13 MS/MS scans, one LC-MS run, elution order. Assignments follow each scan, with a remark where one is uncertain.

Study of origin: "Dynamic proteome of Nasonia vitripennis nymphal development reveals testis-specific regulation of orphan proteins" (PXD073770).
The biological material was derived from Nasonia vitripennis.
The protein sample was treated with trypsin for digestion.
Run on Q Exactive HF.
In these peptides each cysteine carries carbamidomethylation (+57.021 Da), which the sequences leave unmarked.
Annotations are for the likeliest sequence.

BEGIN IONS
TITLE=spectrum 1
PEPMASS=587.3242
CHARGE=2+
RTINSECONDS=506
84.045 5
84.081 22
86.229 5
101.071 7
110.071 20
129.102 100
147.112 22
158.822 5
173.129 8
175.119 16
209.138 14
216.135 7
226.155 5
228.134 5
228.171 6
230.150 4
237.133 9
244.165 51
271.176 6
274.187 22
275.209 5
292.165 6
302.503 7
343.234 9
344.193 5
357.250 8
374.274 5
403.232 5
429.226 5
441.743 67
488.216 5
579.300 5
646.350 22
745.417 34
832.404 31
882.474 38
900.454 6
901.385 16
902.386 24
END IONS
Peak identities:
* 175.119 = y1
* 274.187 = y2
* 403.232 = y3
* 646.350 = y5
* 745.417 = y6
* 882.474 = y7
* 441.743 = y7++
* 292.165 = b2
* 429.226 = b3
* 900.454 = b7
* 84.045 = imm E-H2O
* 84.081 = imm K-NH3
* 110.071 = imm H
Possible sequences: {"YKHVKDEVR": "very high, 99%"}
Share of listed intensity explained: 42%
Measured neutral mass: 1172.634 Da

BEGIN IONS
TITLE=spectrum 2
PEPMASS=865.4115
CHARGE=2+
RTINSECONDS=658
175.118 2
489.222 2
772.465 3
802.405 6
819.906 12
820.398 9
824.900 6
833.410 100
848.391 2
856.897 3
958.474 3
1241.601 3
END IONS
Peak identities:
* 175.118 = y1
* 1241.601 = y12
* 489.222 = b4
* 833.410 = prec-CH4SO++
* 856.897 = prec-NH3++
Possible sequences: {"M[+15.9949]GQRPQNSNNAGGNLR": "low, 60%", "something else": "low, 40%"}
Measured neutral mass: 1728.808 Da

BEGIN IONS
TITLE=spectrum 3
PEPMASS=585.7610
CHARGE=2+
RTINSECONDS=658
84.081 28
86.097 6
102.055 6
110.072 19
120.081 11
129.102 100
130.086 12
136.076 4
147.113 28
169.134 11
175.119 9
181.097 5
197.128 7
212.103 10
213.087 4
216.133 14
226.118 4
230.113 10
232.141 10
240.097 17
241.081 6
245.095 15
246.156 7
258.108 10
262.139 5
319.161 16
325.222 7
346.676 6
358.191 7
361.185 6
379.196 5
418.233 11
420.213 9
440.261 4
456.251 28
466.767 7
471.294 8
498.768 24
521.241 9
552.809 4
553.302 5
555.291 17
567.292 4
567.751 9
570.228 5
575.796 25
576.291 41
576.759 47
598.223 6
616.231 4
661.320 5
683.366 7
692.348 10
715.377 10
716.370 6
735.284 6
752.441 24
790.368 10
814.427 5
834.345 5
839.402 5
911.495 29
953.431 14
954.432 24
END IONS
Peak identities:
* 147.113 = y1
* 262.139 = y2
* 319.161 = y3
* 418.233 = y4
* 555.291 = y5
* 692.348 = y6
* 346.676 = y6++
* 839.402 = y7
* 420.213 = y7++
* 954.432 = y8
* 521.241 = y9++
* 616.231 = b5
* 129.102 = y1-H2O
* 130.086 = y1-NH3
* 598.223 = b5-H2O
* 735.284 = b6-H2O
* 834.345 = b7-H2O
* 102.055 = a1
* 576.759 = prec-H2O++
* 84.081 = imm K-NH3
* 110.072 = imm H
* 120.081 = imm F
Possible sequences: {"ESDFHHVGDK": "very high, 99%"}
Share of listed intensity explained: 46%
Measured neutral mass: 1169.507 Da

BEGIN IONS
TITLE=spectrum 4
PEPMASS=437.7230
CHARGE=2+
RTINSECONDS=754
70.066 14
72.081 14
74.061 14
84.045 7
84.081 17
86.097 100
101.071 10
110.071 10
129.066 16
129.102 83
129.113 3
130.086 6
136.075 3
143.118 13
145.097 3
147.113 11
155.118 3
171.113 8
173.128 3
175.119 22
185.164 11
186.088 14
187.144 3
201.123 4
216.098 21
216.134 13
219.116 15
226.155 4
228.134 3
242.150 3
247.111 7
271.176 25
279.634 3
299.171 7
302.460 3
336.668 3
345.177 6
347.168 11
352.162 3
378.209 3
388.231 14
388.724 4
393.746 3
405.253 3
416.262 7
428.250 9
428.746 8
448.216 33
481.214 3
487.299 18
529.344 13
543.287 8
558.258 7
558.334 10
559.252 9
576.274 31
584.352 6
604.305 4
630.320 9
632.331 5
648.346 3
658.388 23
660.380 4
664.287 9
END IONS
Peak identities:
* 175.119 = y1
* 347.168 = y3
* 448.216 = y4
* 576.274 = y5
* 129.066 = b2
* 186.088 = b3
* 299.171 = b4
* 216.098 = y4-NH3++
* 558.258 = y5-H2O
* 559.252 = y5-NH3
* 279.634 = y5-H2O++
* 336.668 = y6-NH3++
* 101.071 = a2
* 271.176 = a4
* 228.134 = internal GGL
* 74.061 = imm T
* 84.045 = imm Q-NH3
* 86.097 = imm L/I
* 129.113 = imm R
Possible sequences: {"AGGLQTGDR": "very high, 99%"}
Share of listed intensity explained: 44%
Measured neutral mass: 873.431 Da
Looks chimeric with: SKEIIQR (2+, m/z 437.26): b2 216.134, b3 345.177, y3 416.262, y4 529.344, y5 658.388

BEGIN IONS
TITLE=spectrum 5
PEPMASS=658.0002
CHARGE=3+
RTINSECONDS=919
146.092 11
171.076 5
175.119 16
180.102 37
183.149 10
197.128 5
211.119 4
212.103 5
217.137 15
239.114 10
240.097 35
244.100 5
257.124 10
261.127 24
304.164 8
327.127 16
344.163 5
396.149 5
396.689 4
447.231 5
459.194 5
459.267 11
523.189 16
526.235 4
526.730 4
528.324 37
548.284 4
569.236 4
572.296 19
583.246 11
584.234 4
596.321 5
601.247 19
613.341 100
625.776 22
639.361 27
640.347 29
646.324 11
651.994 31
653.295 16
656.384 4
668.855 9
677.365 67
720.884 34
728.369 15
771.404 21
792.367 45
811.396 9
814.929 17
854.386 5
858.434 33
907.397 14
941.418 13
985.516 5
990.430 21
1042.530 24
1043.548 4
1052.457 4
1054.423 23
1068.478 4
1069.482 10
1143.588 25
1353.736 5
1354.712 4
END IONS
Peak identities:
* 528.324 = y4
* 656.384 = y5
* 985.516 = y8
* 1042.530 = y9
* 1143.588 = y10
* 572.296 = y10++
* 1353.736 = y12
* 677.365 = y12++
* 720.884 = y13++
* 771.404 = y14++
* 814.929 = y15++
* 858.434 = y16++
* 257.124 = b2
* 639.361 = y5-NH3
* 668.855 = y12-NH3++
* 239.114 = b2-H2O
* 240.097 = b2-NH3
* 327.127 = b3-NH3
* 811.396 = b8-H2O
* 651.994 = prec-H2O+++
Possible sequences: {"QQSSTSPITGSNQQPQRK": "very high, 99%"}
Share of listed intensity explained: 43%
Measured neutral mass: 1970.979 Da

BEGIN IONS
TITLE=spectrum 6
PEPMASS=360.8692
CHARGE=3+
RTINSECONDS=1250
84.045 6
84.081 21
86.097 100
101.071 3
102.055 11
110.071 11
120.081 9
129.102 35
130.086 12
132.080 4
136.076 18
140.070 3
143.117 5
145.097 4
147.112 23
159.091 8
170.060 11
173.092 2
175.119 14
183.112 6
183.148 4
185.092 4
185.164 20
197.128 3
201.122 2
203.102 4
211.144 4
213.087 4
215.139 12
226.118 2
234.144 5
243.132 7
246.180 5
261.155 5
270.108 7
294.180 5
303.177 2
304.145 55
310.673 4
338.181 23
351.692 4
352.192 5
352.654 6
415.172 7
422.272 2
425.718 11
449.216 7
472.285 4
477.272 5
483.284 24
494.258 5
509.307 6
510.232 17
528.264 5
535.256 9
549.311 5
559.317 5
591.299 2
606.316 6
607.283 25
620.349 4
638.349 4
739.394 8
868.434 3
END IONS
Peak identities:
* 147.112 = y1
* 422.272 = y3
* 509.307 = y4
* 638.349 = y5
* 739.394 = y6
* 868.434 = y7
* 129.102 = y1-H2O
* 130.086 = y1-NH3
* 310.673 = y5-H2O++
* 425.718 = y7-H2O++
* 185.164 = a2
* 84.045 = imm E-H2O
* 84.081 = imm K-NH3
* 86.097 = imm L/I
* 102.055 = imm E
* 120.081 = imm F
Possible sequences: {"VIETESFKK": "very high, 99%"}
Share of listed intensity explained: 42%
Measured neutral mass: 1079.586 Da

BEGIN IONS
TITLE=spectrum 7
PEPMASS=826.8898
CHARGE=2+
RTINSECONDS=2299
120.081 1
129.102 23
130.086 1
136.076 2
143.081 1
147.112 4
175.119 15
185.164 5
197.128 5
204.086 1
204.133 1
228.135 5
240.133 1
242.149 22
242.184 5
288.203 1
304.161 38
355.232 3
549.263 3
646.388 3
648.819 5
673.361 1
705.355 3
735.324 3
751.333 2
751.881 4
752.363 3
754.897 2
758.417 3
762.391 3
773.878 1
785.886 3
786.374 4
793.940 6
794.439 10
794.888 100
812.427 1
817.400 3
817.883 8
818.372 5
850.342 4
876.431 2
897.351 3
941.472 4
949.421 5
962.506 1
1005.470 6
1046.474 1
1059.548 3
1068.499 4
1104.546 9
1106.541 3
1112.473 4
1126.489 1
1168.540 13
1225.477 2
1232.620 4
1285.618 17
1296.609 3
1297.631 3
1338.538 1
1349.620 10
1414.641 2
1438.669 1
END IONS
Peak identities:
* 175.119 = y1
* 304.161 = y2
* 228.135 = b3
* 1349.620 = b12
* 1285.618 = b12-CH4SO
* 794.888 = prec-CH4SO++
* 817.883 = prec-H2O++
* 818.372 = prec-NH3++
* 120.081 = imm F
Possible sequences: {"AGVLGQM[+15.9949]EEFRDER": "low, 60%", "something else": "low, 40%"}
Measured neutral mass: 1651.765 Da

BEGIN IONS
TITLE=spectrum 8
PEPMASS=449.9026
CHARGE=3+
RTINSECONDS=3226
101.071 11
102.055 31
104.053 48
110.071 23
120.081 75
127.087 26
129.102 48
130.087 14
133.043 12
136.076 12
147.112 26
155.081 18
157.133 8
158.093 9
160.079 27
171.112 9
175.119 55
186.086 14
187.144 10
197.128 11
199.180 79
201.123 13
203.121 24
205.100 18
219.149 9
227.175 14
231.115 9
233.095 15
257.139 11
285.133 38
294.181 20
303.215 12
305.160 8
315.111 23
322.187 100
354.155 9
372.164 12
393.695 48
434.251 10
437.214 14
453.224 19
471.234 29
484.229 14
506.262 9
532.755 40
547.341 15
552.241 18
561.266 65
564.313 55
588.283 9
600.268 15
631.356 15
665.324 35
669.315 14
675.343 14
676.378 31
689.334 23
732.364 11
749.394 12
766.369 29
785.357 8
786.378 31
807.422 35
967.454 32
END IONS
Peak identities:
* 175.119 = y1
* 303.215 = y2
* 434.251 = y3
* 547.341 = y4
* 676.378 = y5
* 807.422 = y6
* 967.454 = y7
* 484.229 = y7++
* 532.755 = y8++
* 561.266 = y9++
* 227.175 = b2
* 158.093 = y1-NH3
* 199.180 = a2
* 315.111 = internal GPC
* 102.055 = imm E
* 104.053 = imm M
* 133.043 = imm C(cam)
Possible sequences: {"LLGPCMELMKR": "very high, 99%"}
Share of listed intensity explained: 34%
Measured neutral mass: 1346.686 Da
Looks chimeric with: HFSVEGQLEFR (3+, m/z 450.23): b2 285.133, y2 322.187, b3 372.164, b4 471.234, y4 564.313, y6 749.394, b7 785.357

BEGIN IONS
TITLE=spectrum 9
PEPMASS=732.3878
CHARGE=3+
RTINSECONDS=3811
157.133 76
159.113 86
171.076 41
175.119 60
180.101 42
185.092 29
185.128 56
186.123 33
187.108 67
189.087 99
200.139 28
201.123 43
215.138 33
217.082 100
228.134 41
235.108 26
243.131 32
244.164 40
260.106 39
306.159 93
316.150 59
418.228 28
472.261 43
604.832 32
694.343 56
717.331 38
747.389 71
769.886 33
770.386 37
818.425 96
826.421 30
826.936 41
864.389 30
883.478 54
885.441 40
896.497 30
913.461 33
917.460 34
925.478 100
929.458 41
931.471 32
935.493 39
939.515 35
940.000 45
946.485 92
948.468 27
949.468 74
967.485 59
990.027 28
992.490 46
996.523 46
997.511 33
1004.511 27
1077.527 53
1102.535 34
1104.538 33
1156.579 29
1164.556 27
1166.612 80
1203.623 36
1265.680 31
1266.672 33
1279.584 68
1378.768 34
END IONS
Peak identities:
* 925.478 = y7
* 996.523 = y8
* 1166.612 = y10
* 1265.680 = y11
* 1378.768 = y12
* 939.515 = y17++
* 990.027 = y18++
* 217.082 = b2
* 189.087 = a2
Possible sequences: {"SETSQNAVLVGLAPEKFNYK": "high, 90%"}
Share of listed intensity explained: 18%
Measured neutral mass: 2194.142 Da

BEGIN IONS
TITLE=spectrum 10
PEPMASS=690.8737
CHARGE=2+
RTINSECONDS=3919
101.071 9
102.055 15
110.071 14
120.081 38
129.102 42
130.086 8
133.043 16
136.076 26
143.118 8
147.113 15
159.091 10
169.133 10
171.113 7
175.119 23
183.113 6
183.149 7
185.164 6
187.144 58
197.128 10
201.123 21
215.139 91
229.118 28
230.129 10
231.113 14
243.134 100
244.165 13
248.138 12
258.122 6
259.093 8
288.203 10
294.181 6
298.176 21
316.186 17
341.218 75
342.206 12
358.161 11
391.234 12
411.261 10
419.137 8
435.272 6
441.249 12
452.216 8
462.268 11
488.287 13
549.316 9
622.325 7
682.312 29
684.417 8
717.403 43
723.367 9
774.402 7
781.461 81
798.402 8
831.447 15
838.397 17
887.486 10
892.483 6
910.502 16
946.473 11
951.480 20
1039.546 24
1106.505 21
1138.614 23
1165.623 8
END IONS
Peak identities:
* 147.113 = y1
* 244.165 = y2
* 341.218 = y3
* 488.287 = y4
* 781.461 = y7
* 391.234 = y7++
* 910.502 = y8
* 1039.546 = y9
* 1138.614 = y10
* 243.134 = b2
* 342.206 = b3
* 129.102 = y1-H2O
* 130.086 = y1-NH3
* 215.139 = a2
* 169.133 = internal PV-CO
* 197.128 = internal PV
* 201.123 = internal EV-CO
* 229.118 = internal EV
* 259.093 = internal EE
* 294.181 = internal PPV
* 358.161 = internal EVE
* 441.249 = internal PPVF
* 102.055 = imm E
* 120.081 = imm F
Possible sequences: {"LEVEEPPVFPPK": "very high, 99%"}
Share of listed intensity explained: 56%
Measured neutral mass: 1379.733 Da

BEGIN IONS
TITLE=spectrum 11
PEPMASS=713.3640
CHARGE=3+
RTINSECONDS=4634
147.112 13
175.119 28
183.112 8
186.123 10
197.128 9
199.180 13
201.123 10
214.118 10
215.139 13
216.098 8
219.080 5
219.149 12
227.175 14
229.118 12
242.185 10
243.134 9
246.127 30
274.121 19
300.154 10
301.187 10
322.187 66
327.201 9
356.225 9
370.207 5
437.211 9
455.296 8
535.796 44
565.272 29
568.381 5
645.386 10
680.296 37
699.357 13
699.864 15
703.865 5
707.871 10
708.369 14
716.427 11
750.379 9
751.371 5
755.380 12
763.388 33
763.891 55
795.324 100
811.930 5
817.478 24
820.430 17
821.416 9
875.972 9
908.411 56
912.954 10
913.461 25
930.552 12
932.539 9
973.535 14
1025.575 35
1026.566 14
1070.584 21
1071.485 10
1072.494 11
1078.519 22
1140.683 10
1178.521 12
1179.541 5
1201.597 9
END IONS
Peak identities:
* 147.112 = y1
* 645.386 = y6
* 716.427 = y7
* 817.478 = y8
* 930.552 = y9
* 1140.683 = y11
* 216.098 = b2
* 242.185 = y2-H2O
Possible sequences: {"NTCNCGKYPLLTALTNGLK": "high, 90%"}
Share of listed intensity explained: 9%
Measured neutral mass: 2137.070 Da

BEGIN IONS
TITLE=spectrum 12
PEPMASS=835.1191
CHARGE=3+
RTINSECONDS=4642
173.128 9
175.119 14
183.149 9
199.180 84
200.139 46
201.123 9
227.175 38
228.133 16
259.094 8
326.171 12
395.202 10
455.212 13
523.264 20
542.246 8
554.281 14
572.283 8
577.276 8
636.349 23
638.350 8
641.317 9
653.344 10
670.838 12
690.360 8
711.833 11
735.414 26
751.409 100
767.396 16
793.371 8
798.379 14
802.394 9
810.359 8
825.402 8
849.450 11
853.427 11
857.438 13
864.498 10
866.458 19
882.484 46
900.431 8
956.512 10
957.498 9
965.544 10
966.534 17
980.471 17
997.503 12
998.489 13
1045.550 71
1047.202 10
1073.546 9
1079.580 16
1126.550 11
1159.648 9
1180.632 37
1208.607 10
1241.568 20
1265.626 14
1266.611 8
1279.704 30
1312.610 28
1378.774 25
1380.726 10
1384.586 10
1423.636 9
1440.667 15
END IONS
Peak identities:
* 751.409 = y6
* 864.498 = y7
* 965.544 = y8
* 1079.580 = y9
* 1180.632 = y10
* 1279.704 = y11
* 1378.774 = y12
* 966.534 = y17++
* 227.175 = b2
* 572.283 = b5
* 636.349 = y5-H2O
* 554.281 = b5-H2O
* 199.180 = a2
* 326.171 = internal PID
* 455.212 = internal PIDE
Possible sequences: {"LIEESPIDEVVVTNTIPHELQK": "high, 90%"}
Share of listed intensity explained: 38%
Measured neutral mass: 2502.335 Da
Looks chimeric with: NIQADEMVEFSSGLK (2+, m/z 834.40): b2 228.133, y6 638.350, y7 767.396, y8 866.458, y9 997.503, y10 1126.550, y11 1241.568, y12 1312.610, y13 1440.667

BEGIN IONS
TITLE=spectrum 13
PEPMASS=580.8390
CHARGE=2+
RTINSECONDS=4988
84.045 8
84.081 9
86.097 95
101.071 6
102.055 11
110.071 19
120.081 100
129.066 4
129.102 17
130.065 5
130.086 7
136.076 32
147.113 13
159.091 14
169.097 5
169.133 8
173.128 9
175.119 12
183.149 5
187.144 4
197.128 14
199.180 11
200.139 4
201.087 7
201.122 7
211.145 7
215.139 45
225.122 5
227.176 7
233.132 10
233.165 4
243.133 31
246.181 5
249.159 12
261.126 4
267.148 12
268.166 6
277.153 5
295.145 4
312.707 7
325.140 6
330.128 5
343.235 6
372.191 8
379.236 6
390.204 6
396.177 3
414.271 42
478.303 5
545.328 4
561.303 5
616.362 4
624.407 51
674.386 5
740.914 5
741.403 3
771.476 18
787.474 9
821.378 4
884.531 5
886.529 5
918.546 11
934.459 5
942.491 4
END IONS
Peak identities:
* 147.113 = y1
* 246.181 = y2
* 414.271 = y4
* 624.407 = y6
* 312.707 = y6++
* 771.476 = y7
* 918.546 = y8
* 243.133 = b2
* 390.204 = b3
* 129.102 = y1-H2O
* 130.086 = y1-NH3
* 225.122 = b2-H2O
* 372.191 = b3-H2O
* 102.055 = a1
* 215.139 = a2
* 169.097 = internal PA
* 183.149 = internal PL-CO
* 211.145 = internal PL
* 267.148 = internal FF-CO
* 268.166 = internal PAV
* 295.145 = internal FF
* 379.236 = internal PLPA
* 478.303 = internal PLPAV
* 84.045 = imm E-H2O
* 84.081 = imm K-NH3
* 86.097 = imm L/I
* 120.081 = imm F
Possible sequences: {"ELFFPLPAVK": "very high, 99%"}
Share of listed intensity explained: 66%
Measured neutral mass: 1159.663 Da